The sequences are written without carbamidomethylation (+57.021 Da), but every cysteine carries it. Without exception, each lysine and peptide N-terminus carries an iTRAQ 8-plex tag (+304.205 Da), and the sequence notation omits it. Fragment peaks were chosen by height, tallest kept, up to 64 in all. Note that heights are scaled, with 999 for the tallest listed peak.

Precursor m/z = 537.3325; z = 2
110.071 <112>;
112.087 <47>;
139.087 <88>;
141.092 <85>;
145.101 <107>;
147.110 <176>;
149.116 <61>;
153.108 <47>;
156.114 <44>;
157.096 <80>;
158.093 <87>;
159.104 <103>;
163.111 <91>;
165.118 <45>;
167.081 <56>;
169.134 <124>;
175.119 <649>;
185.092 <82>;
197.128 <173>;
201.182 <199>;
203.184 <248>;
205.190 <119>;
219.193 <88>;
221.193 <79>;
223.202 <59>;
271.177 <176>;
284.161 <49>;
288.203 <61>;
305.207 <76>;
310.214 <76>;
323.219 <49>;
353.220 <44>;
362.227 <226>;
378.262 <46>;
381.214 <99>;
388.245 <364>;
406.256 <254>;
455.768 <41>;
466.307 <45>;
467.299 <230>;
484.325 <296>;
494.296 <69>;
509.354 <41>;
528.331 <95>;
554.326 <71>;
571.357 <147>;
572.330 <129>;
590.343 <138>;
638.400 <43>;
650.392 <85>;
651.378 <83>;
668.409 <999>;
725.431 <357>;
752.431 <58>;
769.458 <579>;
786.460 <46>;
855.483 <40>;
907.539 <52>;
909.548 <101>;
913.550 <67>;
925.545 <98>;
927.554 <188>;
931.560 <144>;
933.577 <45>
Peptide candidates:
  TPSPVLR: 90%
  TPSPVIR: 10%
Elemental formula: C41[13C]7H84N13[15N]O13
Share of listed intensity explained: 47%
Cleavages seen: 5 of 6
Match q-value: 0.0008
Order taken from the database: P4-V5
Interpreted peaks for the first candidate: 112.087 imm(R-NH3), 157.096 internal-PS-CO, 158.093 y1-NH3, 167.081 internal-PS-H2O, 169.134 internal-PV-CO, 175.119 y1, 185.092 internal-PS, 197.128 internal-PV, 271.177 y2-NH3, 284.161 internal-SPV, 288.203 y2, 310.214 internal-PVL, 378.262 a1, 381.214 internal-PSPV, 467.299 y4-NH3, 484.325 y4, 494.296 internal-PSPVL, 528.331 parent-H2O^2+, 554.326 y5-NH3, 571.357 y5, 572.330 b3-H2O, 590.343 b3, 650.392 y6-H2O, 651.378 y6-NH3, 668.409 y6, 786.460 b5

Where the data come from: The specimen is from Capra hircus. Conditions of this sample: strain: Anhui white goat; material: ovary; itraq mix: prepubertal and pubertal ovaries. Digestion protease: trypsin. Instrument of acquisition: Q Exactive HF.